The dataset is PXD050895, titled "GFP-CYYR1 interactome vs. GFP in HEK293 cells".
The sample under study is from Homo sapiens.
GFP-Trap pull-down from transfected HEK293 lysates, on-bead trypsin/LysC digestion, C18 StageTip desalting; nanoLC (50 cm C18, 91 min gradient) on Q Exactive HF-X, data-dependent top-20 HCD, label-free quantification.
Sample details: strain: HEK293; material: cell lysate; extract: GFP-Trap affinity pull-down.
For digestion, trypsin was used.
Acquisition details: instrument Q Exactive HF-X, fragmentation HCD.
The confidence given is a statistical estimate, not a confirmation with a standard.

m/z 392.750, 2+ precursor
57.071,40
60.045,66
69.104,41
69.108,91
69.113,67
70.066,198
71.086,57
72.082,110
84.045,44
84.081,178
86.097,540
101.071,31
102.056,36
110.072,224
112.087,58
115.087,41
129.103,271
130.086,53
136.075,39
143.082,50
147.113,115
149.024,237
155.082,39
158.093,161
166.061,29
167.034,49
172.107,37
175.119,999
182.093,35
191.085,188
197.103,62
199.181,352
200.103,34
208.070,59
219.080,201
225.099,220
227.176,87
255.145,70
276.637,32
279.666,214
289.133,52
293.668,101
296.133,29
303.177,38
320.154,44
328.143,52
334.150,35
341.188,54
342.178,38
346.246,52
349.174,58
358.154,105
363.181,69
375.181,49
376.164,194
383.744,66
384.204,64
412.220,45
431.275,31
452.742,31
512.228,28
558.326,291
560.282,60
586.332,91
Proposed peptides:
1. LLPDKAK (0.45)
Observed mass: 783.485 Da
Peak labels: 70.066 [imm. P] | 84.081 [imm. K-NH3] | 86.097 [imm. L/I] | 129.103 [y(1)-H2O] | 130.086 [y(1)-NH3] | 147.113 [y(1)] | 199.181 [a(2)] | 227.176 [b(2)] | 279.666 [y(5)^2] | 346.246 [y(3)] | 383.744 [precursor-H2O^2] | 412.220 [PDKA internal] | 558.326 [y(5)]